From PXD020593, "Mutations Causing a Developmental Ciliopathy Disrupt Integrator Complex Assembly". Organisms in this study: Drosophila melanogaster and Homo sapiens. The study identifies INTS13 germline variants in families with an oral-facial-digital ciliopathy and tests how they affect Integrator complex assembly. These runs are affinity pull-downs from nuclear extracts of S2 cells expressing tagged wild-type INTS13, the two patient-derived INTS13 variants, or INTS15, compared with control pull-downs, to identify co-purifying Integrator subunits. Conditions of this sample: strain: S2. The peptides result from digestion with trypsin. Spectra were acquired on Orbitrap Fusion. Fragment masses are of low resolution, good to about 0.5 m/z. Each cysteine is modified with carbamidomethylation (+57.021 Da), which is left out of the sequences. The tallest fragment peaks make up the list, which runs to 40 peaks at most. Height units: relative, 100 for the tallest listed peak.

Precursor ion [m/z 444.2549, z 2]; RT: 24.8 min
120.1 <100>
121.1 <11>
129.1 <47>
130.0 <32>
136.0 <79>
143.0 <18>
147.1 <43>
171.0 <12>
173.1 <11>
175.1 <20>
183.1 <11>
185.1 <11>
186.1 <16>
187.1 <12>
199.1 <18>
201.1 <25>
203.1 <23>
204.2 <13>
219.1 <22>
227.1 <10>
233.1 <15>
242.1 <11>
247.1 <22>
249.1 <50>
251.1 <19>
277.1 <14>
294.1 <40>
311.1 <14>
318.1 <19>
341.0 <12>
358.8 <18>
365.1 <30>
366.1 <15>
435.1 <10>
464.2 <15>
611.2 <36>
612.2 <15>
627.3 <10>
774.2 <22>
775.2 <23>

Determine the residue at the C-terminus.
Lysine, symbol K.

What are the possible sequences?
{"LYFVAFK": "high, 99%"}

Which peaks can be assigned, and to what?
imm(F) (120.1); y1-H2O (129.1); imm(Y) (136.0); y1 (147.1); a2 (249.1); b2 (277.1); y2 (294.1); y3 (365.1); parent-H2O^2 (435.1); y4 (464.2); y5 (611.2); y5+i (612.2); y6 (774.2)

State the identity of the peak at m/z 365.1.
The peak at m/z 365.1 is y3: the last 3 residues (AFK), charge 1+.

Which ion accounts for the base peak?
Ion: imm(F). m/z: 120.1. Corresponds to the immonium ion of phenylalanine.

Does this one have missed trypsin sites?
There are none.

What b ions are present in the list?
b2.